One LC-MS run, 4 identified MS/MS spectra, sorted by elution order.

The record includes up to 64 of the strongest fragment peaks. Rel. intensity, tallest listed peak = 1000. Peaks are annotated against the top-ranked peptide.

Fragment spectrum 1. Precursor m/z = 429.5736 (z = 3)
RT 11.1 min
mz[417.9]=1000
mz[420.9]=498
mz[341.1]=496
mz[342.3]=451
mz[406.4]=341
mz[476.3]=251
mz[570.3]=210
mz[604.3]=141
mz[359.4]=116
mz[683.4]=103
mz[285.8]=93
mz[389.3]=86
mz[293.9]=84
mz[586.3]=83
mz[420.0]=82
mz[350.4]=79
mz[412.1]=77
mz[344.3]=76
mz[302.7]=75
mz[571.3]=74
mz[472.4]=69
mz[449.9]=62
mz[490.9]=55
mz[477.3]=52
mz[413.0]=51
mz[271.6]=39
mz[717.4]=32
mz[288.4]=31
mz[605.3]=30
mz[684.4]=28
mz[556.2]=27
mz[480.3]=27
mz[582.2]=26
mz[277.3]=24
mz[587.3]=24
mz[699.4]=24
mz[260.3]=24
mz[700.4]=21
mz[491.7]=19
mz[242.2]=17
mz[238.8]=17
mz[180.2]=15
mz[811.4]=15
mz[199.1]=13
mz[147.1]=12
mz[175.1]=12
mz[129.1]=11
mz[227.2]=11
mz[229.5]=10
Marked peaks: y4 = 570.3 | y4^2+ = 285.8 | y5 = 683.4 | y7^2+ = 472.4 | b3 = 344.3 | b5 = 604.3 | b5^2+ = 302.7 | b6 = 717.4 | b6^2+ = 359.4 | b5-H2O = 586.3 | b5-H2O^2+ = 293.9 | b6-H2O = 699.4 | b6-H2O^2+ = 350.4 | b8-H2O^2+ = 480.3 | y4 13C = 571.3 | b5 13C = 605.3 | y5 13C = 684.4
Suggested sequence: LDDLFLIFYK
ID confidence: 0.99
Molecular formula: C65H95N11O16
Bond coverage: 3 of 9
Protein: Serine/threonine-protein phosphatase with EF-hands (XELAEV_18005849mg, A0A974DYS2)

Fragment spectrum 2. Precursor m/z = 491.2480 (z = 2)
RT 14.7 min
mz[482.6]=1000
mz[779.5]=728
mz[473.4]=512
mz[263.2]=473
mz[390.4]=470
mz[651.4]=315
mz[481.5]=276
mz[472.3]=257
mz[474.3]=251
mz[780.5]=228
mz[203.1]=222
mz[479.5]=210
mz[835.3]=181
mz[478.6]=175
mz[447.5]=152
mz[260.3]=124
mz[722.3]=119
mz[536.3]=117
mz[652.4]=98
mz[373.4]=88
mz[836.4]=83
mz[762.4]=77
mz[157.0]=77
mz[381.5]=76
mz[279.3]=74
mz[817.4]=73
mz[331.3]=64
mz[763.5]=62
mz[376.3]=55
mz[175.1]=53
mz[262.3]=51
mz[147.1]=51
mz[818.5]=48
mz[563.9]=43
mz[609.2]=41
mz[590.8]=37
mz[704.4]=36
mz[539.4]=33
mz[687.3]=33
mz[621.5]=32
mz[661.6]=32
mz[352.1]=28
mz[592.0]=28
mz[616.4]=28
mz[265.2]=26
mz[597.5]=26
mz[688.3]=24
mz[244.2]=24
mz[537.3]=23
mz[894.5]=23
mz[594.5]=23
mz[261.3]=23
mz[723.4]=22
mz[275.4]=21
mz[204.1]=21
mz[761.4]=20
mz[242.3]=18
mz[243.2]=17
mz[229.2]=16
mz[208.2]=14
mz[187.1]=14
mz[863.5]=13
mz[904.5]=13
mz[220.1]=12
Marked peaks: y1 = 147.1 | y2 = 260.3 | y3 = 373.4 | y4 = 536.3 | y5 = 651.4 | y6 = 779.5 | y6^2+ = 390.4 | y7 = 894.5 | b2 = 203.1 | b3 = 331.3 | b5 = 609.2 | b6 = 722.3 | b7 = 835.3 | y6-H2O = 761.4 | y6-NH3 = 762.4 | b6-H2O = 704.4 | b7-H2O = 817.4 | a2 = 175.1 | precursor-H2O^2+ = 482.6 | y4 13C = 537.3 | y5 13C = 652.4 | b6 13C = 723.4 | y6 13C = 780.5 | b7 13C = 836.4
Suggested sequence: SDQDYLLK
ID confidence: 0.99
Molecular formula: C43H68N10O16
Bond coverage: 7 of 7

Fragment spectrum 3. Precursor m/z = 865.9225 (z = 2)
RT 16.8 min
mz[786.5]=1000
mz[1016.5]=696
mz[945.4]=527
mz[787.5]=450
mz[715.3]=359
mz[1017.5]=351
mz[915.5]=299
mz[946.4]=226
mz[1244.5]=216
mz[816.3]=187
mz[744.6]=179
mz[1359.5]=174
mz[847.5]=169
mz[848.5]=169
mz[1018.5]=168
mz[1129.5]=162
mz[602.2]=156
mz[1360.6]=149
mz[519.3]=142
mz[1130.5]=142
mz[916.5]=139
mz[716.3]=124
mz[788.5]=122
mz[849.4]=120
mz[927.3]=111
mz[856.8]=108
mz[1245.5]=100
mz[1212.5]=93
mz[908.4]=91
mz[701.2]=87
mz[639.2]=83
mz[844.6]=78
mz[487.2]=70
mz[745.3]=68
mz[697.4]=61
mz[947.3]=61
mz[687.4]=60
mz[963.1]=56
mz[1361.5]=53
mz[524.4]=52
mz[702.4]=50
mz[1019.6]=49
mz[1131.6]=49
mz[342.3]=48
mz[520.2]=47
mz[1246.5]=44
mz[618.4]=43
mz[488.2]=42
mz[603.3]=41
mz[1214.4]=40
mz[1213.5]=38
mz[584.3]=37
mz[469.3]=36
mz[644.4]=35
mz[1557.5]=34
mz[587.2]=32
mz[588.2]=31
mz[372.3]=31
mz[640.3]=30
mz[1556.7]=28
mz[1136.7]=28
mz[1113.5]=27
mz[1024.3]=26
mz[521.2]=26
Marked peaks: y4 = 519.3 | y5 = 618.4 | y7 = 786.5 | y8 = 915.5 | b7 = 745.3 | b8 = 816.3 | b9 = 945.4 | b11 = 1113.5 | b12 = 1212.5 | b15 = 1556.7 | y3-NH3 = 342.3 | b9-H2O = 927.3 | precursor-H2O^2+ = 856.8 | y4 13C = 520.2 | y7 13C = 787.5 | y8 13C = 916.5 | b9 13C = 946.4 | b12 13C = 1213.5 | b15 13C = 1557.5
Suggested sequence: ASDKDDIAEPAVC[Carbamidomethyl]ALR
ID confidence: 0.90
Molecular formula: C71H119N21O27S
Bond coverage: 6 of 15

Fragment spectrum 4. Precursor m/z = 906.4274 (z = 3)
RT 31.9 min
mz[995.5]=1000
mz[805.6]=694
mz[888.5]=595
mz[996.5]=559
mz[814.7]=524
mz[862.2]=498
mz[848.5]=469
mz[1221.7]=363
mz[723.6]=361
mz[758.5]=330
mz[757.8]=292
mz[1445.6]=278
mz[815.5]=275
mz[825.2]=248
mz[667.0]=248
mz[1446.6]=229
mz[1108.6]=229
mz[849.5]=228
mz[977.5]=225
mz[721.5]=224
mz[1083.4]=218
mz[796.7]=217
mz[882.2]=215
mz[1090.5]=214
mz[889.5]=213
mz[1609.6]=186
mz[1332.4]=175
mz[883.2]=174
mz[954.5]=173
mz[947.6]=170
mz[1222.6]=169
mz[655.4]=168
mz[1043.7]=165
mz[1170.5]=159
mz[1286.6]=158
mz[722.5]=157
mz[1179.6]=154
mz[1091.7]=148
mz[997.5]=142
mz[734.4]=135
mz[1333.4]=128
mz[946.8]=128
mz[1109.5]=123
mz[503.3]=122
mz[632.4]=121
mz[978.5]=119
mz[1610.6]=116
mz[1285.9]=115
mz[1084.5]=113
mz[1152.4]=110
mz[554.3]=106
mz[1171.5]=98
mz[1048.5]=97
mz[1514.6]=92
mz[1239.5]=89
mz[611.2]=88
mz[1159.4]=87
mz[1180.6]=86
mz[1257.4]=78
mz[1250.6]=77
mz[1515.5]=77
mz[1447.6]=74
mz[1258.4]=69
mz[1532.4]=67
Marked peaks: y4 = 503.3 | y5 = 632.4 | y7 = 848.5 | y8 = 995.5 | y9 = 1108.6 | y10 = 1179.6 | y11 = 1250.6 | y15^2+ = 825.2 | y17^2+ = 954.5 | b11 = 1170.5 | b12 = 1257.4 | b14^2+ = 734.4 | b16 = 1609.6 | b16^2+ = 805.6 | b17^2+ = 862.2 | b20^2+ = 1043.7 | b23^2+ = 1221.7 | y8-H2O = 977.5 | y9-H2O = 1090.5 | b11-H2O = 1152.4 | b12-H2O = 1239.5 | b16-H2O^2+ = 796.7 | y7 13C = 849.5 | y8-H2O 13C = 978.5 | y8 13C = 996.5 | y9-H2O 13C = 1091.7 | y9 13C = 1109.5 | b11 13C = 1171.5 | y10 13C = 1180.6 | b12 13C = 1258.4 | b16 13C = 1610.6
Suggested sequence: SGSYSDTLEETSPIAAIFDTENIEK
ID confidence: 0.99
Molecular formula: C117H181N27O47
Bond coverage: 12 of 24

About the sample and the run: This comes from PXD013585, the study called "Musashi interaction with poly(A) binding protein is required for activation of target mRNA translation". Sample from Xenopus laevis. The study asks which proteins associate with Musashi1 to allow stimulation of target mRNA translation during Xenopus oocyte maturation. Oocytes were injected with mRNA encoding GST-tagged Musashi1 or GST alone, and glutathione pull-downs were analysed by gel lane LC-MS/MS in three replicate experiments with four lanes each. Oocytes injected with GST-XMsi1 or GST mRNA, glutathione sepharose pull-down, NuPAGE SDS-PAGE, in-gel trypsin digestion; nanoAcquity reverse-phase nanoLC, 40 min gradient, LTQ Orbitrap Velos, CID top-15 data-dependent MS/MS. Sample conditions: material: oocytes; extract: glutathione pull-down, in-gel tryptic digest. Proteins were digested with trypsin. Analysis was carried out on LTQ Orbitrap Velos. Fragment m/z values are accurate only to about 0.5.